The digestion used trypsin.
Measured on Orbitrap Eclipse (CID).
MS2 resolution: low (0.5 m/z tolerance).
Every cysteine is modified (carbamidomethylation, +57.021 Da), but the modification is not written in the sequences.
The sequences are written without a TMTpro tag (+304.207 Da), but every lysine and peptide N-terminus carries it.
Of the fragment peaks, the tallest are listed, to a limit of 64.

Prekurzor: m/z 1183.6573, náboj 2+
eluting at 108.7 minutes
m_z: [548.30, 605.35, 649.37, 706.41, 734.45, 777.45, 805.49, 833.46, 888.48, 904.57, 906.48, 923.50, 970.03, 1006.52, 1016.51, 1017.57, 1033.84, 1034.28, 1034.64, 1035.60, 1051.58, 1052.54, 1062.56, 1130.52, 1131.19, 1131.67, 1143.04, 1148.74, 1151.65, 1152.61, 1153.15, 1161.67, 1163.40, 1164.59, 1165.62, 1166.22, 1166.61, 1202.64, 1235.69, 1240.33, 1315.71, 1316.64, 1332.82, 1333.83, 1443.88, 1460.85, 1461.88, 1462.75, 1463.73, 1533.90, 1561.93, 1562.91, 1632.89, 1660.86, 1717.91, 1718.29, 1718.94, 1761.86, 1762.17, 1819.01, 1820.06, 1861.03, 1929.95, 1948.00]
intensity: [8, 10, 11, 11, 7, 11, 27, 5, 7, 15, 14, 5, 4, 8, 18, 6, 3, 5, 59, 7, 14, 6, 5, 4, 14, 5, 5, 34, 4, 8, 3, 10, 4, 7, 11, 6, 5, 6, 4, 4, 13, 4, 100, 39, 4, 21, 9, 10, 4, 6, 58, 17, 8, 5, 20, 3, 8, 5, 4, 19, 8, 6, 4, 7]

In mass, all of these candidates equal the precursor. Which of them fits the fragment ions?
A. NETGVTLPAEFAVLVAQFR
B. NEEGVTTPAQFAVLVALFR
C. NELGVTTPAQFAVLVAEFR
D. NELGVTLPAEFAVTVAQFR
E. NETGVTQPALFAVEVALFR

E. The b and y ions that match come to 13 for A, 13 for B, 11 for C, 3 for D and 28 for E.

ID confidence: confident
Marked peaks: b2 at 548.30 | y5 at 605.35 | b3 at 649.37 | b4 at 706.41 | y6 at 734.45 | a5 at 777.45 | b5 at 805.49 | y7 at 833.46 | b6-H2O at 888.48 | y8 at 904.57 | b6 at 906.48 | a7 at 1006.52 | b7-H2O at 1016.51 | b7 at 1034.64 | b7 isotope at 1035.60 | y9 at 1051.58 | y9 isotope at 1052.54 | b8 at 1131.67 | y10 at 1164.59 | b9 at 1202.64 | y11 at 1235.69 | b10 at 1315.71 | b10 isotope at 1316.64 | y12 at 1332.82 | y12 isotope at 1333.83 | y13-NH3 at 1443.88 | y13 at 1460.85 | y13 isotope at 1461.88 | b11 at 1462.75 | b11 isotope at 1463.73 | b12 at 1533.90 | y14 at 1561.93 | y14 isotope at 1562.91 | b13 at 1632.89 | y15 at 1660.86 | y16 at 1717.91 | b14 at 1761.86 | y17 at 1819.01 | y17 isotope at 1820.06 | b15 at 1861.03 | y18 at 1948.00